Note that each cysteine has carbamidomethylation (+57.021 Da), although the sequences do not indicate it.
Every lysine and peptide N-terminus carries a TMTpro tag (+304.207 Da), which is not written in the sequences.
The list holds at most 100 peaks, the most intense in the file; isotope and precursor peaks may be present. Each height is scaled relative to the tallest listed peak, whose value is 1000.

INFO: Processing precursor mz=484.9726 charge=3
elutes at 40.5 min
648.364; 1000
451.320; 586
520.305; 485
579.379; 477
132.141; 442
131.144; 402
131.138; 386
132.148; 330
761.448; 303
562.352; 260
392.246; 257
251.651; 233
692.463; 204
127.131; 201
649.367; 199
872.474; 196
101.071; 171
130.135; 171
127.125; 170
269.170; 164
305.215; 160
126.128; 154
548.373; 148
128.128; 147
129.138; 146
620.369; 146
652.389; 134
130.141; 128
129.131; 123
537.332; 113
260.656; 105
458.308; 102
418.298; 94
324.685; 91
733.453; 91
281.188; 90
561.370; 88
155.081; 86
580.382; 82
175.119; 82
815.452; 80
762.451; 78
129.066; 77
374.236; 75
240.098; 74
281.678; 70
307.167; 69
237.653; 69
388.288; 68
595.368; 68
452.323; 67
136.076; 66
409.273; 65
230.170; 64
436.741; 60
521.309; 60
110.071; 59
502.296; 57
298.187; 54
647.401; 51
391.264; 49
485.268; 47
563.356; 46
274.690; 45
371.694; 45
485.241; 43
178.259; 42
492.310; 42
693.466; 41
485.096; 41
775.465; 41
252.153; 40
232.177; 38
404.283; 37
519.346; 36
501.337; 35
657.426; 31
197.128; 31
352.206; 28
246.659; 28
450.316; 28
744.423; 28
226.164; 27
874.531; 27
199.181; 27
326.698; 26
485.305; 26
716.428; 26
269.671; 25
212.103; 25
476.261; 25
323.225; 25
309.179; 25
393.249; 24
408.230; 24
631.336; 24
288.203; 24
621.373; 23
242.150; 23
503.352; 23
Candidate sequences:
1) SQQLLQK	near certain
PTMs: only the fixed ones | Mass error: +0.2 ppm | Matched intensity: 69% | Backbone bonds with an ion: 6 of 6 | Taxon: Mus musculus | Order not fixed by the main ion series: none
Annotated peaks:
451.320,y1
226.164,y1^2
579.379,y2
692.463,y3
392.246,b1
520.305,b2
648.364,b3
761.448,b4
874.531,b5
561.370,y2-H2O
562.352,y2-NH3
281.678,y2-NH3^2
502.296,b2-H2O
631.336,b3-NH3
744.423,b4-NH3
492.310,a2
620.369,a3
733.453,a4
242.150,internal QL
101.071,immonium Q
305.215,tag ion
126.128,reporter ion
127.125,reporter ion
127.131,reporter ion
128.128,reporter ion
129.131,reporter ion
129.138,reporter ion
130.135,reporter ion
130.141,reporter ion
131.138,reporter ion
131.144,reporter ion
132.141,reporter ion
132.148,reporter ion
393.249,b1 13C
452.323,y1 13C
521.309,b2 13C
563.356,y2-NH3 13C
580.382,y2 13C
621.373,a3 13C
649.367,b3 13C
693.466,y3 13C
762.451,b4 13C

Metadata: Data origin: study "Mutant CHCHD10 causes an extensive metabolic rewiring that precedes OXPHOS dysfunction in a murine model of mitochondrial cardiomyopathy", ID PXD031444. organism=Mus musculus. Recorded for this sample: material: heart. Proteins were cut into peptides with trypsin. Spectra were recorded on Orbitrap Fusion Lumos using HCD fragmentation.